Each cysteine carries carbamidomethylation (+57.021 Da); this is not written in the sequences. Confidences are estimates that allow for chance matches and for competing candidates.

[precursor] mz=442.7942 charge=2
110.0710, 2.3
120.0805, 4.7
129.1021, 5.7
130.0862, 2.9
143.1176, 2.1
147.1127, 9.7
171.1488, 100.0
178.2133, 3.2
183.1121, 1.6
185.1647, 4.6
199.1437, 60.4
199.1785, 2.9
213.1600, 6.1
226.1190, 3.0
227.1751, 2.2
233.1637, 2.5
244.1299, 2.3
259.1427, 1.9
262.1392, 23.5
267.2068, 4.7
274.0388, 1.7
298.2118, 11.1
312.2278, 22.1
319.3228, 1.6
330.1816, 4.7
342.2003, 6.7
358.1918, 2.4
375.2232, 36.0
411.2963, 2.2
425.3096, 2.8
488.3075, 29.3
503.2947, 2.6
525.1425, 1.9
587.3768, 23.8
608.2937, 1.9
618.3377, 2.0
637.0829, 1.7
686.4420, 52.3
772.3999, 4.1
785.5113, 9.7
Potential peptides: {"VVVVILDK": "99%"}
Mods: none
Molecular formula: C42H77N9O11
Precursor error: -0.5 ppm
Explained intensity: 89%
Bond coverage: 7 of 7
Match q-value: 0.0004
Neutral mass: 883.574 Da
Interpreted peaks: 129.1021 -> y1-H2O; 130.0862 -> y1-NH3; 147.1127 -> y1; 171.1488 -> a2; 185.1647 -> int VI-CO; 199.1437 -> b2; 199.1785 -> int IL-CO; 213.1600 -> int VI; 227.1751 -> int IL; 244.1299 -> y2-H2O; 262.1392 -> y2; 298.2118 -> b3; 312.2278 -> int VVI; 342.2003 -> int ILD; 375.2232 -> y3; 411.2963 -> int VVVI; 425.3096 -> int VVIL; 488.3075 -> y4; 587.3768 -> y5; 686.4420 -> y6; 785.5113 -> y7

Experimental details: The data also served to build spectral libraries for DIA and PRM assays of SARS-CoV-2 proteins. Digested with trypsin. Measurements were performed with Orbitrap Fusion Lumos as the instrument.